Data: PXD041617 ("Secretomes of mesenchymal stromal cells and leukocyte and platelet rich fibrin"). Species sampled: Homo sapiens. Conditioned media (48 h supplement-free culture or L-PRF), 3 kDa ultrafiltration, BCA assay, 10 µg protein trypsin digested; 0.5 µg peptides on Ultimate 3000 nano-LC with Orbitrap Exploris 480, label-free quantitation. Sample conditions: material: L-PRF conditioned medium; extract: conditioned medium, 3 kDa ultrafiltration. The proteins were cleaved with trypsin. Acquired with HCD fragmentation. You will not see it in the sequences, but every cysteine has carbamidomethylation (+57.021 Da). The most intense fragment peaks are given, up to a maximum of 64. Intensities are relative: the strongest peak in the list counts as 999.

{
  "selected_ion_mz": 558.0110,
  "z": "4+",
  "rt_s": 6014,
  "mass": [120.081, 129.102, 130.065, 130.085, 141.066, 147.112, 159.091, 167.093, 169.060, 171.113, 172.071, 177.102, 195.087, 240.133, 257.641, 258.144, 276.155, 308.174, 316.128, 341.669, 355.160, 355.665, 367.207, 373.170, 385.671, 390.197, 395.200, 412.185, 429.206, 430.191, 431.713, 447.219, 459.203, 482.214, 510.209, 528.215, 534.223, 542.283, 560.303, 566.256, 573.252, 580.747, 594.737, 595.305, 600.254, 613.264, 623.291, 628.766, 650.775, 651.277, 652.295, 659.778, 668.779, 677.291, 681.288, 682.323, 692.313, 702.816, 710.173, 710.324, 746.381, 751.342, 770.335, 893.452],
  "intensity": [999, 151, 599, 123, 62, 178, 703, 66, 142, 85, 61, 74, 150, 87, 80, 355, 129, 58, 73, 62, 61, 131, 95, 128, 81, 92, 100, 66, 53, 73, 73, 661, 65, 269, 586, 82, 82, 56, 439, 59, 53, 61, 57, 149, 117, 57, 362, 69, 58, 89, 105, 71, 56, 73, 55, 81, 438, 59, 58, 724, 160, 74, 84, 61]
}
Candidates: {"EGFGHLSPTGTTEFWLGNEK, carrying a sodium ion in place of a proton (+21.982 Da) at an undetermined site": "high, 90%"}
Protein match: Fibrinogen gamma chain (FGG, P02679)
Protein's organism: Homo sapiens
Observed mass: 2228.015 Da
Annotated peaks:
120.081,Imm-F
129.102,y1-H2O
130.085,y1-NH3
147.112,y1
159.091,Imm-W
167.093,internal GH-CO
169.060,b2-H2O
171.113,internal LG
172.071,internal GN
195.087,internal GH
258.144,y2-H2O
276.155,y2
308.174,internal GHL
316.128,b3-H2O
355.665,b7-H2O^2
373.170,y3-NH3
390.197,y3
395.200,internal GHLS
429.206,y4-H2O
430.191,y4-NH3
447.219,y4
510.209,b5-H2O
528.215,b5
542.283,y5-H2O
560.303,y5
623.291,b6-H2O
652.295,y11^2
659.778,b13-H2O^2
702.816,y12^2
710.324,b7-H2O
746.381,y6
751.342,y13^2
893.452,y7